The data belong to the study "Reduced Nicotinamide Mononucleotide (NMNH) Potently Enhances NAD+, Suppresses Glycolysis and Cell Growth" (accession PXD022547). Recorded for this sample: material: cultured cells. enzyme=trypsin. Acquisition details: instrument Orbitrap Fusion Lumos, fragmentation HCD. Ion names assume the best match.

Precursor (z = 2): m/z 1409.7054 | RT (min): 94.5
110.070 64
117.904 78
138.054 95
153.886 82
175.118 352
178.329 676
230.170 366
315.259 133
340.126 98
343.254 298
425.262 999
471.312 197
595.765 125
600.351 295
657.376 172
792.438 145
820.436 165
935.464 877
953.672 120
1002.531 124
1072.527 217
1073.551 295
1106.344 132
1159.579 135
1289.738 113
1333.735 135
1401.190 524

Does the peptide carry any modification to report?
Yes, this peptide has a TMT 6/10/11-plex tag on the N-terminus.

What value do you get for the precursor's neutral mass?
M = (m/z − 1.00728) × 2 = 2817.396 Da.

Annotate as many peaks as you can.
  175.118 y1+
  425.262 y3+
  1002.531 y8+
  1333.735 y11+
  343.254 b1+
  471.312 b2+
  600.351 b3+
  657.376 b4+
  820.436 b5+
  935.464 b6+
  1072.527 b7+
  315.259 a1+
  1401.190 precursor-NH3++
  340.126 int(DHS)
  110.070 H immonium
  230.170 intact tag

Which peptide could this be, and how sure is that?
(+229.16)-LQEGYDHSYYFIATFITDHIR
Confidence in the match: very high
Other contenders: none